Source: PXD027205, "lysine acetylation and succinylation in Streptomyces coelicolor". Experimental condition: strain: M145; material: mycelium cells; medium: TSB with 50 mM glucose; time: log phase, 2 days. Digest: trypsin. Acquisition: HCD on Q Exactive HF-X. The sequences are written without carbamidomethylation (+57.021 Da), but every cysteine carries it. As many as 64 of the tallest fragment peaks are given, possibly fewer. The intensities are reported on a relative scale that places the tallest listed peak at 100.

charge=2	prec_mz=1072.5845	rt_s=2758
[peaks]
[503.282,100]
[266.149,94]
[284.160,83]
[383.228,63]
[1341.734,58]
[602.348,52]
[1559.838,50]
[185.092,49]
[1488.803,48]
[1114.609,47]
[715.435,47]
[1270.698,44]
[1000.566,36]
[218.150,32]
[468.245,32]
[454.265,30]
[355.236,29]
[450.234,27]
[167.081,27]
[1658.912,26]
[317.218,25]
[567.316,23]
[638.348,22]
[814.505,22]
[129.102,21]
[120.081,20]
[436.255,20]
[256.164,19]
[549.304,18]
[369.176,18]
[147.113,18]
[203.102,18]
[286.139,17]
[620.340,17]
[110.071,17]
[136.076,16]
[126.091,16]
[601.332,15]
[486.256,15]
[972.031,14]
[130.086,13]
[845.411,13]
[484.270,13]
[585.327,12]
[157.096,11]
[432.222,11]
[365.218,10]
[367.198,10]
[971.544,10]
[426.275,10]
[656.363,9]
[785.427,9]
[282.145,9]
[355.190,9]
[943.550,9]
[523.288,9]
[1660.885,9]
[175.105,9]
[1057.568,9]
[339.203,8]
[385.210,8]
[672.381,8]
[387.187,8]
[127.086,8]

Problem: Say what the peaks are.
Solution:
120.081	imm. F
129.102	y1-H2O
130.086	y1-NH3
147.113	y1
157.096	internal VG
185.092	b2-H2O
203.102	b2
218.150	y2
266.149	internal PSV-H2O
282.145	b3-H2O
284.160	internal PSV
286.139	internal TPS
317.218	y3
369.176	b4-H2O
383.228	internal PSVV
385.210	internal TPSV
387.187	b4
454.265	internal PSVVA
468.245	b5-H2O
486.256	b5
503.282	y5
567.316	b6-H2O
585.327	b6
601.332	internal PSVVAF
602.348	y6
638.348	b7-H2O
656.363	b7
715.435	y7
814.505	y8
943.550	y9
971.544	y19 2+
1000.566	y10
1114.609	y11
1270.698	y12
1341.734	y13
1488.803	y14
1559.838	y15
1658.912	y16

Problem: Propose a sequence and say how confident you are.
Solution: TTPSVVAFAK[Formyl]NGEVLVGEVAK
Certainty: high, 90%